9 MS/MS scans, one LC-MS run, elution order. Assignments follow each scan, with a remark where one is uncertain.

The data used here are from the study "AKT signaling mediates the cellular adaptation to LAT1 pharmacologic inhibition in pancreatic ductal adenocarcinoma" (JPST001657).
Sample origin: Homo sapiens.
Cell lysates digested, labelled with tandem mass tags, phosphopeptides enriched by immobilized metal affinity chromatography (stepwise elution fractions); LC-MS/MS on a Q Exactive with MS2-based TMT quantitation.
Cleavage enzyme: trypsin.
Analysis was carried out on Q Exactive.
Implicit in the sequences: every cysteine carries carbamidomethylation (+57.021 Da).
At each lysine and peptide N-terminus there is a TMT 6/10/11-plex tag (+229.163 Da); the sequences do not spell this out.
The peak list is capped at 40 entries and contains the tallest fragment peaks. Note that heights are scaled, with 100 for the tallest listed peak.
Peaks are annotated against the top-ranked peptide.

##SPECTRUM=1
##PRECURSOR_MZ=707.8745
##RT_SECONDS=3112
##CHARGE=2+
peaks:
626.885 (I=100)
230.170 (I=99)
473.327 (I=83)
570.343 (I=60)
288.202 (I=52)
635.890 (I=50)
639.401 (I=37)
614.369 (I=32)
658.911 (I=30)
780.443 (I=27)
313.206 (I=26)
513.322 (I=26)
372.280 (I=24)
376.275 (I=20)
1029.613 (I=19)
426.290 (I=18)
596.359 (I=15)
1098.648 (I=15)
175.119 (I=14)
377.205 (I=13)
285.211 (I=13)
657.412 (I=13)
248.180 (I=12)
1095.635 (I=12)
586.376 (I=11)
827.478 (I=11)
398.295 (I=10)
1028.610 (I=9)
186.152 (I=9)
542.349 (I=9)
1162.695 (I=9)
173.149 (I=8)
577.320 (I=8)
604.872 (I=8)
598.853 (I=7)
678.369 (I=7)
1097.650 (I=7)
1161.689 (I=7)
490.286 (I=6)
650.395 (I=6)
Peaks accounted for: 376.275 -> y1 +K | 473.327 -> y2 +P | 377.205 -> b1 +M(ox) | 490.286 -> b2 +I | 577.320 -> b3 +S | 678.369 -> b4 +T | 542.349 -> y3-H3PO4 | 639.401 -> y4-H3PO4 | 827.478 -> y6-H3PO4 | 426.290 -> b2-CH4SO | 513.322 -> b3-CH4SO | 614.369 -> b4-CH4SO | 230.170 -> cleaved tag
Proposed peptide: M(ox)ISTPS(ph)PK - 0.90; or M(ox)IST(ph)PSPK - 0.10
Same sequence; the site is what is uncertain.
Formula: C53[13C]8H106N11[15N]2O20PS
Calculated mass: 1413.7344 Da
Intensity explained: 39%
Observed mass: 1413.734 Da

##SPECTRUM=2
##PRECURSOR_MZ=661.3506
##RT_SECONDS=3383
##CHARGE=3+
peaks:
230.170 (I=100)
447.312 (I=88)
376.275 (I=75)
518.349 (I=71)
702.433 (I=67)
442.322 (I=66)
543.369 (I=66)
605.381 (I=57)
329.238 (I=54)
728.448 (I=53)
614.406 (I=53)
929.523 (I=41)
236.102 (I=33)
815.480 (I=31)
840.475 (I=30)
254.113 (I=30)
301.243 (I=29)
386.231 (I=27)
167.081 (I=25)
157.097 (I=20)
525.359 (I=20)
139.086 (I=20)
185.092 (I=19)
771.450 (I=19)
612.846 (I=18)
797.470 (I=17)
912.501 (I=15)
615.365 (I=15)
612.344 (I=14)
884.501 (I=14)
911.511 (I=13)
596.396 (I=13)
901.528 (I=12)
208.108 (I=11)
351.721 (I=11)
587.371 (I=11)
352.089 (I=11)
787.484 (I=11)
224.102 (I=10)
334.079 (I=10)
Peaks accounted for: 376.275 -> y1 +K | 447.312 -> y2 +A | 518.349 -> y3 +A | 605.381 -> y4 +S | 702.433 -> y5 +P | 351.721 -> y5(2+) | 329.238 -> b1 +V | 442.322 -> b2 +L | 543.369 -> b3 +T | 614.406 -> b4 +A | 728.448 -> b5 +N | 815.480 -> b6 +S | 929.523 -> b7 +N | 587.371 -> y4-H2O | 771.450 -> y6-H3PO4 | 386.231 -> y6-H3PO4(2+) | 525.359 -> b3-H2O | 596.396 -> b4-H2O | 797.470 -> b6-H2O | 911.511 -> b7-H2O | 912.501 -> b7-NH3 | 301.243 -> a1 | 787.484 -> a6 | 901.528 -> a7 | 157.097 -> int. PS-CO | 167.081 -> int. PS-H2O | 185.092 -> int. PS | 334.079 -> int. PSS(ph)-H2O | 352.089 -> int. PSS(ph) | 230.170 -> cleaved tag
Proposed peptide: VLTANSNPSS(ph)PSAAK - 0.95
Formula: C76[13C]8H143N20[15N]2O30P
Calculated mass: 1981.0287 Da
Intensity explained: 85%
Observed mass: 1981.030 Da

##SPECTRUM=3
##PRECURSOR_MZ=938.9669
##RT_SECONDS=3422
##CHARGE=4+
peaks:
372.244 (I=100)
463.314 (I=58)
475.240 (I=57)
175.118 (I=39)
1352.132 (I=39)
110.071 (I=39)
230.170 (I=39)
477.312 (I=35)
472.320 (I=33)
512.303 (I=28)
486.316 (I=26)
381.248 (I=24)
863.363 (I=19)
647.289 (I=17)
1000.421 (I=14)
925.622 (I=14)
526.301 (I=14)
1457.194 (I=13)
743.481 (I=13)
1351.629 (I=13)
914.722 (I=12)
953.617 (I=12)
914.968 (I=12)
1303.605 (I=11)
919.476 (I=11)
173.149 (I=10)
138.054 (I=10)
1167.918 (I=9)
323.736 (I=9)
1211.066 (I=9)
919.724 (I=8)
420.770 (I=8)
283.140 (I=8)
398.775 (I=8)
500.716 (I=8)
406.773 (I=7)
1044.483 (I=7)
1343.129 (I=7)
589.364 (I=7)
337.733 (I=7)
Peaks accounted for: 175.118 -> y1 +R | 475.240 -> y3 +YH | 647.289 -> y5 +GD | 863.363 -> y7 +SE | 1000.421 -> y8 +H | 500.716 -> y8(2+) | 1351.629 -> y25(2+) | 337.733 -> b2(2+) +SK | 526.301 -> b5(2+) +S(ph)PI | 743.481 -> b3-H3PO4 | 372.244 -> b3-H3PO4(2+) | 420.770 -> b4-H3PO4(2+) | 953.617 -> b5-H3PO4 | 477.312 -> b5-H3PO4(2+) | 283.140 -> int. PGQ | 110.071 -> imm(H) | 230.170 -> cleaved tag | 1352.132 -> y25(2+)+i
Proposed peptide: SKS(ph)PIPGQGYLGTERPSSVSSVHSEGDYHR - 0.85
Formula: C153[13C]8H253N44[15N]2O55P
Calculated mass: 3751.8361 Da
Intensity explained: 59%
Observed mass: 3751.838 Da

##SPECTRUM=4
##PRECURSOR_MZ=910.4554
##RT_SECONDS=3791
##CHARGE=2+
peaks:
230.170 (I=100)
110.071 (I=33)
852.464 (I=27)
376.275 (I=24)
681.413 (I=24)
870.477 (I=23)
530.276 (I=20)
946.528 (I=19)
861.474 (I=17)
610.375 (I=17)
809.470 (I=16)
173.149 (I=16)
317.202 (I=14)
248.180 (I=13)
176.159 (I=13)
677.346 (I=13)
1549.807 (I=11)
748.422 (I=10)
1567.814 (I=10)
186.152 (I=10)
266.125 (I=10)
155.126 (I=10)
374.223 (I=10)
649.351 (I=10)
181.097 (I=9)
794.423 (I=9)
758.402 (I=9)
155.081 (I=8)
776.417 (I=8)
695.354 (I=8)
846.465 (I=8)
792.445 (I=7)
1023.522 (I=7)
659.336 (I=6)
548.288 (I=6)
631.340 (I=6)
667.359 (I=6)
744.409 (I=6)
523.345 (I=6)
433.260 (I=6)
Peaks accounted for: 376.275 -> y1 +K | 523.345 -> y2 +F | 610.375 -> y3 +S | 681.413 -> y4 +A | 809.470 -> y5 +Q | 946.528 -> y6 +H | 317.202 -> b1 +S | 374.223 -> b2 +G | 792.445 -> y5-NH3 | 530.276 -> b4-H3PO4 | 677.346 -> b5-H3PO4 | 776.417 -> b6-H3PO4 | 433.260 -> a3 | 861.474 -> precursor-H3PO4(2+) | 266.125 -> int. HQ | 110.071 -> imm(H) | 230.170 -> cleaved tag
Proposed peptide: SGSS(ph)FVHQASFK - 0.70; or SGS(ph)SFVHQASFK - 0.15
Same sequence; the site is what is uncertain.
Observed mass: 1818.896 Da

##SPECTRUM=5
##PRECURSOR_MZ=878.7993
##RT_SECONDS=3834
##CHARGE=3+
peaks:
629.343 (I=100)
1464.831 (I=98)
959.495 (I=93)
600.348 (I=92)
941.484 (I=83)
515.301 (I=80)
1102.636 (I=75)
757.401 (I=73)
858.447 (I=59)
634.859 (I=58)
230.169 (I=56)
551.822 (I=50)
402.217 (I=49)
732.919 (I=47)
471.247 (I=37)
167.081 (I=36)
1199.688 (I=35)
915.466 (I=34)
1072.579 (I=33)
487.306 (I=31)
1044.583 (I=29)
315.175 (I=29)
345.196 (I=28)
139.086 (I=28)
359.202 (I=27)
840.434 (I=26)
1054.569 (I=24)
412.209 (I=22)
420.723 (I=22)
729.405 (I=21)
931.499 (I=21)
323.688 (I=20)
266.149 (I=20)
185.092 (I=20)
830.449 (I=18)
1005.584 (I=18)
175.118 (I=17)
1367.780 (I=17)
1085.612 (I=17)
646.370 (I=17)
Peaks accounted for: 175.118 -> y1 +R | 359.202 -> y3 +PS | 1005.584 -> y7 | 1102.636 -> y8 +P | 551.822 -> y8(2+) | 1199.688 -> y9 +P | 600.348 -> y9(2+) | 345.196 -> b1 +D | 402.217 -> b2 +G | 515.301 -> b3 +L | 629.343 -> b4 +N | 757.401 -> b5 +Q | 858.447 -> b6 +T | 959.495 -> b7 +T | 1072.579 -> b8 +I | 1085.612 -> y8-NH3 | 634.859 -> y10-H3PO4(2+) | 1367.780 -> y11-H3PO4 | 1464.831 -> y12-H3PO4 | 732.919 -> y12-H3PO4(2+) | 840.434 -> b6-H2O | 941.484 -> b7-H2O | 1054.569 -> b8-H2O | 487.306 -> a3 | 729.405 -> a5 | 830.449 -> a6 | 931.499 -> a7 | 1044.583 -> a8 | 167.081 -> int. PS-H2O | 185.092 -> int. PS | 230.169 -> cleaved tag
Proposed peptide: DGLNQTTIPVS(ph)PPSTTKPSR - 0.99
Formula: C105[13C]8H191N28[15N]2O39P
Calculated mass: 2633.3831 Da
Intensity explained: 86%
Observed mass: 2633.376 Da

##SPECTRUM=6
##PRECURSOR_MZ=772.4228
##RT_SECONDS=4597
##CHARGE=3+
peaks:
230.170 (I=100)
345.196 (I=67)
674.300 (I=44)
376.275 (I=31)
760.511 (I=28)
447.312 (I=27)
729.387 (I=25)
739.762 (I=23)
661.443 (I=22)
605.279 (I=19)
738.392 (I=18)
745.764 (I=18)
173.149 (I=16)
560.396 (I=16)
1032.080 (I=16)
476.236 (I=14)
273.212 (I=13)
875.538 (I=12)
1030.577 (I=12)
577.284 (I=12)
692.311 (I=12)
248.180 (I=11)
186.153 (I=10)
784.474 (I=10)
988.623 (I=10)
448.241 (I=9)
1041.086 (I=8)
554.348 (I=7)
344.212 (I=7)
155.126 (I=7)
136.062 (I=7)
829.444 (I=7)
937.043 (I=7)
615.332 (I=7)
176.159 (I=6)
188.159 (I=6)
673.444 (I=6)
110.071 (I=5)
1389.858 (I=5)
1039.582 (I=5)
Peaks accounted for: 376.275 -> y1 +K | 447.312 -> y2 +A | 560.396 -> y3 +L | 661.443 -> y4 +T | 760.511 -> y5 +V | 875.538 -> y6 +D | 988.623 -> y7 +L | 673.444 -> y8(2+) +K | 345.196 -> b1 +D | 476.236 -> b2 +M | 605.279 -> b3 +E | 692.311 -> b4 +S | 937.043 -> y13-H3PO4(2+) | 674.300 -> b4-H2O | 615.332 -> b7-H3PO4(2+) | 729.387 -> b9-H3PO4(2+) | 829.444 -> b11-H3PO4(2+) | 448.241 -> a2 | 577.284 -> a3 | 739.762 -> precursor-H3PO4(3+) | 230.170 -> cleaved tag
Proposed peptide: DMESPT(ph)KLDVTLAK - 0.65; or DMES(ph)PTKLDVTLAK - 0.35
Same sequence; the site is what is uncertain.
Observed mass: 2314.247 Da

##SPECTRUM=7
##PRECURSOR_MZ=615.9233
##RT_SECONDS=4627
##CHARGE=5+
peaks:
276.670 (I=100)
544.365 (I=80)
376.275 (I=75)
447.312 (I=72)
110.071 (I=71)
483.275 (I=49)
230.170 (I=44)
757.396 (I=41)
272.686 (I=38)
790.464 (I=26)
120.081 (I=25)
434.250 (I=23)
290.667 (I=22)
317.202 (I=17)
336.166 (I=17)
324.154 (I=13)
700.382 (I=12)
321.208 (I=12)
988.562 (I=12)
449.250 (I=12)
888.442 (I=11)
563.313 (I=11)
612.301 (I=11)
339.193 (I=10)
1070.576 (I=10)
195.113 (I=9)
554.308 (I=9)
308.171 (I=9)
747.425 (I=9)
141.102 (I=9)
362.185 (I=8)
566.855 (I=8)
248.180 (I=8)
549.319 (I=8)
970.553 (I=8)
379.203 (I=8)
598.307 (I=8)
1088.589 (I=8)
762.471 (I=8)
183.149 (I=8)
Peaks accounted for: 376.275 -> y1 +K | 447.312 -> y2 +A | 544.365 -> y3 +P | 272.686 -> y3(2+) | 317.202 -> b1 +S | 888.442 -> b6 | 612.301 -> b9(2+) +PTH | 483.275 -> b3-H3PO4 | 790.464 -> b6-H3PO4 | 988.562 -> b8-H3PO4 | 563.313 -> b9-H3PO4(2+) | 195.113 -> int. PP | 324.154 -> int. PPE | 336.166 -> int. PTH | 449.250 -> int. LPTH | 110.071 -> imm(H) | 120.081 -> imm(F) | 230.170 -> cleaved tag
Proposed peptide: SPS(ph)PPLPTHIPPEPPRT(ph)PPFPAK - 0.90
Formula: C132[13C]8H219N31[15N]2O40P2
Calculated mass: 3074.5801 Da
Intensity explained: 63%
Observed mass: 3074.580 Da

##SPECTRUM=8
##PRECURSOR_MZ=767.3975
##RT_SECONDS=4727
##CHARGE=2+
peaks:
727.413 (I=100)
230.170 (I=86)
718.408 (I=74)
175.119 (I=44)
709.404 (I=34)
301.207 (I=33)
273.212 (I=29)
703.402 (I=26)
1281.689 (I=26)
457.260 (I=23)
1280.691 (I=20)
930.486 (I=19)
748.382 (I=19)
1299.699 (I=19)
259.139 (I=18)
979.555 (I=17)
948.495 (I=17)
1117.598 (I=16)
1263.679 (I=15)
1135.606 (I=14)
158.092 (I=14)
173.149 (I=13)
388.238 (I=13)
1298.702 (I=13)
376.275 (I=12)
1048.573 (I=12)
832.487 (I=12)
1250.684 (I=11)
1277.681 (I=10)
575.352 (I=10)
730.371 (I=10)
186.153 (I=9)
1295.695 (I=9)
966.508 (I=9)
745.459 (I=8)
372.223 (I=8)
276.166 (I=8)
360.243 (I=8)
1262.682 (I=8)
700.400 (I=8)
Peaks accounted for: 175.119 -> y1 +R | 276.166 -> y2 +T | 575.352 -> y5 +SVL | 745.459 -> y7 +GI | 832.487 -> y8 +S | 979.555 -> y9 +F | 301.207 -> b1 +A | 388.238 -> b2 +S | 158.092 -> y1-NH3 | 259.139 -> y2-NH3 | 372.223 -> y3-NH3 | 1048.573 -> y10-H3PO4 | 1135.606 -> y11-H3PO4 | 457.260 -> b3-H3PO4 | 748.382 -> b6-H3PO4 | 948.495 -> b8-H3PO4 | 273.212 -> a1 | 360.243 -> a2 | 718.408 -> precursor-H3PO4(2+) | 230.170 -> cleaved tag
Proposed peptide: ASS(ph)FSGISVLTR - 0.99
Formula: C61[13C]4H110N16[15N]O23P
Calculated mass: 1532.7803 Da
Intensity explained: 55%
Observed mass: 1532.780 Da

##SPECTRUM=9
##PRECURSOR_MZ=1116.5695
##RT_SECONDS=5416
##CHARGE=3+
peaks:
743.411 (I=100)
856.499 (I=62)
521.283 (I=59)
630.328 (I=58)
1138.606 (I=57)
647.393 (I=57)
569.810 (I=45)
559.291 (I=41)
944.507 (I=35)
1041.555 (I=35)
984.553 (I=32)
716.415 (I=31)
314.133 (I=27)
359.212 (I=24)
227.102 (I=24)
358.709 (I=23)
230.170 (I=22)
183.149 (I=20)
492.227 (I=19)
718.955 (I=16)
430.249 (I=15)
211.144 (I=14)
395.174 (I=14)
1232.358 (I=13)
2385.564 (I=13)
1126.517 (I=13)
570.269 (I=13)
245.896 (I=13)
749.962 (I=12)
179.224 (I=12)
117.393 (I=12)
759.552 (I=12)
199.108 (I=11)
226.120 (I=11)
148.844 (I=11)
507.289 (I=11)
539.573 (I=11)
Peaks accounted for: 647.393 -> y4 | 359.212 -> b1 +E | 430.249 -> b2 +A | 559.291 -> b3 +E | 630.328 -> b4 +A | 743.411 -> b5 +L | 856.499 -> b6 +L | 984.553 -> b7 +Q | 716.415 -> y5-H3PO4 | 358.709 -> y5-H3PO4(2+) | 183.149 -> int. PI-CO | 199.108 -> int. TP | 211.144 -> int. PI | 227.102 -> int. PE | 314.133 -> int. PES | 230.170 -> cleaved tag
Proposed peptide: EAEALLQSMGLTPESPIVPPPM(ox)S(ph)PSSK - 0.80
Observed mass: 3346.687 Da